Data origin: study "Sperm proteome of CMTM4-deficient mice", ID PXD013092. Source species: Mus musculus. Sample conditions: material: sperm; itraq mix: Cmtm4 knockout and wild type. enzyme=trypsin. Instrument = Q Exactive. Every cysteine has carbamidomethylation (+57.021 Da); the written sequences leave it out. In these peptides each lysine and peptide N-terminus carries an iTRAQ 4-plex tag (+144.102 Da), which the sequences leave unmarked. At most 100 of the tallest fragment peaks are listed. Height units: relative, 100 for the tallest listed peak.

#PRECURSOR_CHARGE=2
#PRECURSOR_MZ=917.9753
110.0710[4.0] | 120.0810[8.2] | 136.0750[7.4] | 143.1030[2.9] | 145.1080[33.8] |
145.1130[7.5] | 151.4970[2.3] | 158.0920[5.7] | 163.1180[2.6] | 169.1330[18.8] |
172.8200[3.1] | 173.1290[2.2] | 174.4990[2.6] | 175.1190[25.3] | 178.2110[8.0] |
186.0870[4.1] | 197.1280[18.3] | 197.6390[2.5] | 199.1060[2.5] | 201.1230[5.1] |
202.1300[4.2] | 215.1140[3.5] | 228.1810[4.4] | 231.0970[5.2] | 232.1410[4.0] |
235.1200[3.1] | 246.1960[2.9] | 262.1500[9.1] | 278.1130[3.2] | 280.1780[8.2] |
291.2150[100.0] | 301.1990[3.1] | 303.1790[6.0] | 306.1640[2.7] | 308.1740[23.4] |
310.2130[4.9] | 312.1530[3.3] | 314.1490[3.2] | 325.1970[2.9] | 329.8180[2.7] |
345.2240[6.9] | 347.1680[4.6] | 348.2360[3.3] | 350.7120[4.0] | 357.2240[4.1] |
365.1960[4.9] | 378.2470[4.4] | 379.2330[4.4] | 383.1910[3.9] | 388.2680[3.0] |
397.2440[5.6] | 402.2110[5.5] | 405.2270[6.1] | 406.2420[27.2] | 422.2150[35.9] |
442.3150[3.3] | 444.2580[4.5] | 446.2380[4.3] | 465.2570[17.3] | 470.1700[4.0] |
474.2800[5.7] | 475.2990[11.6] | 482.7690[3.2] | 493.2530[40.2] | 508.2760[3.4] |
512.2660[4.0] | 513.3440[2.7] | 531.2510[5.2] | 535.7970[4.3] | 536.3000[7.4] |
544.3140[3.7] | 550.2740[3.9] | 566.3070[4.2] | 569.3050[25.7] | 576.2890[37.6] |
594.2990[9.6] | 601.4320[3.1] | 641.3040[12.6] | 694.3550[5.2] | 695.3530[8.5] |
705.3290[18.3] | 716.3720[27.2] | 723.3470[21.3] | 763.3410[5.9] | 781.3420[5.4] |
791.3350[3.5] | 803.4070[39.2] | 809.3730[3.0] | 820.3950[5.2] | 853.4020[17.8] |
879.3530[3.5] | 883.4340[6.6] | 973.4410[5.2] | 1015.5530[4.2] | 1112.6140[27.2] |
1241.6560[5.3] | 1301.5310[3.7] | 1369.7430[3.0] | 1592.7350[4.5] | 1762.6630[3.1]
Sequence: YNATEPVISFYDK
Match confidence: 99%
Molecular formula: C80[13C]6H127N17[15N]2O25
Theoretical neutral mass: 1833.9393 Da
Precursor mass error: -1.7 ppm
Explained intensity: 65%
Backbone bonds with an ion: 11 of 12
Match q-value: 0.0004
Source protein: Adenylate kinase isoenzyme 1 (Ak1, Q9R0Y5)
Position in protein: 154-166
Organism: Mus musculus
Residues whose order the peaks leave open: V7-I8
Interpreted peaks: y1 291.2150 | y2 406.2420 | y3 569.3050 | y4 716.3720 | y5 803.4070 | y7 1015.5530 | y7^2 508.2760 | y8 1112.6140 | y9 1241.6560 | b1 308.1740 | b2 422.2150 | b3 493.2530 | b4 594.2990 | b5 723.3470 | b6 820.3950 | b4-H2O 576.2890 | b5-H2O 705.3290 | a1 280.1780 | a3 465.2570 | a4 566.3070 | a5 695.3530 | int NA-CO 158.0920 | int PV-CO 169.1330 | int IS-CO 173.1290 | int NA 186.0870 | int PV 197.1280 | int IS 201.1230 | int TE 231.0970 | int PVI 310.2130 | int PVIS 397.2440 | int PVISF 544.3140 | imm(F) 120.0810 | imm(Y) 136.0750 | intact tag 145.1080